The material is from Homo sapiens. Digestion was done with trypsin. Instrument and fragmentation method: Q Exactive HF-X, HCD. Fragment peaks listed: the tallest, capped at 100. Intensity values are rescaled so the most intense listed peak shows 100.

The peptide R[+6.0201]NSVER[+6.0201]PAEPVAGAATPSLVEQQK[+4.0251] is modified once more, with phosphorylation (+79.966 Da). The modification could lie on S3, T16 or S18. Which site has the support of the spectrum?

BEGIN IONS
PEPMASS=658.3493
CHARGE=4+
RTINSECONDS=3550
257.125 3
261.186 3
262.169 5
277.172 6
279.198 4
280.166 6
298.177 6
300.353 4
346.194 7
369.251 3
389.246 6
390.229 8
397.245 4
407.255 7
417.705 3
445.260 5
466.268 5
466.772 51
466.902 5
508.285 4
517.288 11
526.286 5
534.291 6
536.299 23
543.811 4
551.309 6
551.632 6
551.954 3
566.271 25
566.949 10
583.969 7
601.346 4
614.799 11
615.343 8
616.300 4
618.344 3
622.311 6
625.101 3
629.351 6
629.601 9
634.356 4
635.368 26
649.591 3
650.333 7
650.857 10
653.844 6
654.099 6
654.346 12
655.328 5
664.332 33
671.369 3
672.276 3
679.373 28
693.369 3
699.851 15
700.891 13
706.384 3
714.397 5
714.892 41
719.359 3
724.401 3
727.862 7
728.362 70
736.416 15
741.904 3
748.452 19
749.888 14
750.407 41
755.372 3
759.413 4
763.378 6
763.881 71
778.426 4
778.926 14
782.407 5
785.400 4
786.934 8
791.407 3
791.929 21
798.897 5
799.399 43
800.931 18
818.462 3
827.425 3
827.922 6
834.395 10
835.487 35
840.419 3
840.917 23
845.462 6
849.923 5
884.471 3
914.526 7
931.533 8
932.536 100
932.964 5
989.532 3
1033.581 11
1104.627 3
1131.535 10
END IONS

The site turns out to be S3: R[+6.0201]NS[+79.9663]VER[+6.0201]PAEPVAGAATPSLVEQQK[+4.0251]. The fragment evidence, b13++ at 728.362, b14++ at 763.881 and b15++ at 799.399, agrees with S3 but not with T16. Putting the modification on S3 matches b13++ at 728.362, b14++ at 763.881 and y8 at 932.536; putting it on S18 does not.

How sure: 99%
Marked peaks: int(QQ) 257.125; y2-H2O 261.186; y2-NH3 262.169; b2 277.172; y2 279.198; int(PSL-H2O) 280.166; int(PSL) 298.177; b3-H3PO4 346.194; y3-H2O 389.246; y3-NH3 390.229; int(PSLV) 397.245; y3 407.255; b6++ 417.705; b4-H3PO4 445.260; y8++ 466.772; b12+++ 466.902; int(PSLVE) 526.286; y4 536.299; y10-H2O++ 543.811; b9++ 566.271; b16+++ 566.949; b10++ 614.799; b11-H3PO4++ 615.343; y5-NH3 618.344; y5 635.368; b12-H3PO4++ 650.857; precursor-H2O++++ 653.844; precursor-H2O++++ 13C 654.099; int(PSLVEQ) 654.346; b11-H2O++ 655.328; b11++ 664.332; b5 672.276; b13-H3PO4++ 679.373; b12++ 699.851; b14-H3PO4++ 714.892; b13-H2O++ 719.359; b13++ 728.362; y15-NH3++ 741.904; y6 748.452; b14-NH3++ 755.372; b14++ 763.881; y22+++ 785.400; b15++ 799.399; b16-H3PO4++ 800.931; y7-NH3 818.462; b6 834.395; y7 835.487; b16-H2O++ 840.917; b16++ 849.923; y8-H2O 914.526; y8 932.536; b18-H2O++ 932.964; y9 1033.581; y10 1104.627; b9 1131.535